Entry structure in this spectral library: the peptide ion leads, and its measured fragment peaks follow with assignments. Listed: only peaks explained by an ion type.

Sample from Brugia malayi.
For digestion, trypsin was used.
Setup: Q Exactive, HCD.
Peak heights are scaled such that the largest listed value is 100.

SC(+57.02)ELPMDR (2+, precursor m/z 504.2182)
```
102.055 : 34 (imm(E))
133.043 : 11 (imm(C(cam)))
158.092 : 10 (y1-NH3)
175.118 : 52 (y1)
220.074 : 12 (a2)
248.069 : 42 (b2)
377.111 : 30 (b3)
501.210 : 14 (y4-NH3)
518.237 : 100 (y4)
631.320 : 37 (y5)
760.362 : 57 (y6)
```
Probability: 95%

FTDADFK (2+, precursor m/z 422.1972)
```
120.080 : 100 (imm(F))
129.102 : 15 (y1-H2O)
130.086 : 10 (y1-NH3)
147.112 : 13 (y1)
159.076 : 5 (int(DA-CO))
187.070 : 5 (int(DA))
189.086 : 2 (int(TD-CO))
199.070 : 1 (int(TD-H2O))
217.081 : 7 (int(TD))
221.127 : 9 (a2)
231.112 : 2 (b2-H2O)
249.122 : 3 (b2)
276.168 : 2 (y2-H2O)
288.117 : 2 (int(TDA))
294.180 : 17 (y2)
302.096 : 5 (int(DAD))
403.143 : 3 (int(TDAD))
409.206 : 2 (y3)
480.241 : 4 (y4)
595.268 : 12 (y5)
678.304 : 1 (y6-H2O)
696.316 : 10 (y6)
```
Probability: 99%

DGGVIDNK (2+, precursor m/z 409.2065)
```
129.102 : 100 (y1-H2O)
130.086 : 30 (y1-NH3)
145.061 : 31 (a2)
147.113 : 41 (y1)
157.097 : 5 (int(GV))
173.055 : 52 (b2)
185.164 : 6 (int(VI-CO))
201.123 : 5 (int(ID-CO))
212.066 : 7 (b3-H2O)
213.159 : 2 (int(VI))
214.118 : 4 (int(GGV))
229.118 : 7 (int(ID))
230.077 : 48 (b3)
243.144 : 5 (y2-H2O)
244.129 : 19 (y2-NH3)
261.155 : 53 (y2)
301.150 : 10 (a4)
311.135 : 2 (b4-H2O)
329.144 : 7 (b4)
358.171 : 4 (y3-H2O)
359.155 : 8 (y3-NH3)
376.182 : 26 (y3)
472.239 : 2 (y4-NH3)
489.265 : 51 (y4)
588.333 : 7 (y5)
645.355 : 11 (y6)
```
Probability: 99%